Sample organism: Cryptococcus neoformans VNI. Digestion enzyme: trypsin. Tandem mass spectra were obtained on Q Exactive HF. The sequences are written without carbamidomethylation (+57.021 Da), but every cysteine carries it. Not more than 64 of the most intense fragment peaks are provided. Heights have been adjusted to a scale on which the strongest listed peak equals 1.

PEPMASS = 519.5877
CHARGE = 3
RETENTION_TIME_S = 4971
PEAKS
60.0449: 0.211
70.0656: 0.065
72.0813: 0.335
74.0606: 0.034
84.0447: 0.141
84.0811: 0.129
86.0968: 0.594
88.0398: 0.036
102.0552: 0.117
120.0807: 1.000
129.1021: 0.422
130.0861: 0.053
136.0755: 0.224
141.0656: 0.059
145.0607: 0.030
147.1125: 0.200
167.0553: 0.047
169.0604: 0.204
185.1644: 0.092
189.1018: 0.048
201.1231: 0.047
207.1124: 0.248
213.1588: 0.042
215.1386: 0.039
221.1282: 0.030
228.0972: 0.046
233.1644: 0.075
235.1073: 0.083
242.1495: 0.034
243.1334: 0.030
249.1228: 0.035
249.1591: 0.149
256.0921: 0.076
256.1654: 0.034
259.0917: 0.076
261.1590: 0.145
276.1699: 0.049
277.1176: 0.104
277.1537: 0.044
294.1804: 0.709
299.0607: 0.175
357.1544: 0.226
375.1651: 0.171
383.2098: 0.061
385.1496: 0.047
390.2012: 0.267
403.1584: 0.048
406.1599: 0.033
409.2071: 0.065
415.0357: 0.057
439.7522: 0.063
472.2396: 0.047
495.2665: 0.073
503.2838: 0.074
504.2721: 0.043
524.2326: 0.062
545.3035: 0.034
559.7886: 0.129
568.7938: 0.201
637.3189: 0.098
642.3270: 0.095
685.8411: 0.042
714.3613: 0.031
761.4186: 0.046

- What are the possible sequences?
  EGSFEEIKLDDFK [99%]

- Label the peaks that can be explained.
  120.0807 F immonium | 294.1804 y2 | 86.0968 L/I immonium | 129.1021 y1-H2O | 207.1124 int(SF-CO) | 60.0449 S immonium | 169.0604 b2-H2O | 568.7938 y9^2 | 147.1125 y1 | 84.0447 E-H2O immonium | 559.7886 y9-H2O^2 | 84.0811 K-NH3 immonium | 102.0552 a1 | 277.1176 int(FE) | 637.3189 y5 | 642.3270 y10^2 | 235.1073 int(SF) | 259.0917 int(EE) | 256.0921 b3-H2O | 495.2665 y8-H2O^2 | 409.2071 y3 | 439.7522 y7^2 | 524.2326 y4 | 383.2098 y6^2 | 130.0861 y1-NH3 | 276.1699 y2-H2O | 403.1584 b4-H2O | 472.2396 int(KLDD) | 277.1537 y2-NH3 | 504.2721 y8^2 | 685.8411 y11^2 | 215.1386 int(EI-CO) | 88.0398 D immonium | 249.1228 int(FE-CO) | 74.0606 y1^2 | 406.1599 int(FEE) | 714.3613 y12^2 | 145.0607 int(GS) | 243.1334 int(EI)

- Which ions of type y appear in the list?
  y1, y2, y3, y4, y5, y6, y7, y8, y9, y10, y11 and y12.

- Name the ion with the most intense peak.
  The peak at m/z 120.0807 is F immonium: the immonium ion of phenylalanine.

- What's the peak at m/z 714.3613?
  What appears at m/z 714.3613 is y12^2, namely the last 12 residues (GSFEEIKLDDFK), charge 2+.